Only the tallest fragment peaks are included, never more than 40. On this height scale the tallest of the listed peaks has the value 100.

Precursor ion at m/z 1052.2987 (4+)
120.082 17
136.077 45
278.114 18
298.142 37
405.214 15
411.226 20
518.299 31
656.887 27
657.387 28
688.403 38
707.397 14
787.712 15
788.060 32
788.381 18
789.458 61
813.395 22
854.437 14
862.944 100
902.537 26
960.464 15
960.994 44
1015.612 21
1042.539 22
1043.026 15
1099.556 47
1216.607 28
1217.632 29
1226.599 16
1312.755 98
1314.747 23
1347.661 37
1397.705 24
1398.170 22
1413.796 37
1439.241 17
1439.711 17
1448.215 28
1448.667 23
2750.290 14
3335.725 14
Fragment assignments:
* 405.21 = y3 +TER
* 518.30 = y4 +I
* 688.40 = y6 +GI
* 789.46 = y7 +T
* 902.54 = y8 +I
* 1015.61 = y9 +L
* 1312.76 = y12 +PAE
* 656.89 = y12 2+
* 1413.80 = y13 +T
* 707.40 = y13 2+
* 813.40 = b14 2+
* 862.94 = b15 2+ +V
* 960.99 = b17 2+ +PV
* 1042.54 = b18 2+ +Y
* 1099.56 = b19 2+ +N
* 787.71 = b20 3+ +Y
* 1216.61 = b21 2+ +A
* 1347.66 = b23 2+ +FD
* 854.44 = b15-NH3 2+
* 278.11 = int(YN)
* 298.14 = int(PAE)
* 411.23 = int(PAEL)
* 120.08 = imm(F)
* 136.08 = imm(Y)
* 657.39 = y12 2+ M+1
Proposed sequence: EVTHVGEYRITPENVPVYNYAFDVTPAELITGIITER, 90%
PTMs: none | Theoretical neutral mass: 4205.1321 Da | Matched intensity: 74% | Bond coverage: 16 of 36 | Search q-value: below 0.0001 | Stretches of unproven order: E1-N14, P16-V17, F22-D23, P26-E28, G32-I33, T35-R37

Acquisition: Experimental condition: material: cells; genotype: wild type; treatment: electron donor: ethanol; dose: 20 mM; medium: sulfate basal medium with cobalt and vitamin B12; time: mid-exponential phase. The enzyme used for digestion was trypsin. The instrument in this experiment was Orbitrap Exploris 480; ions were fragmented by HCD.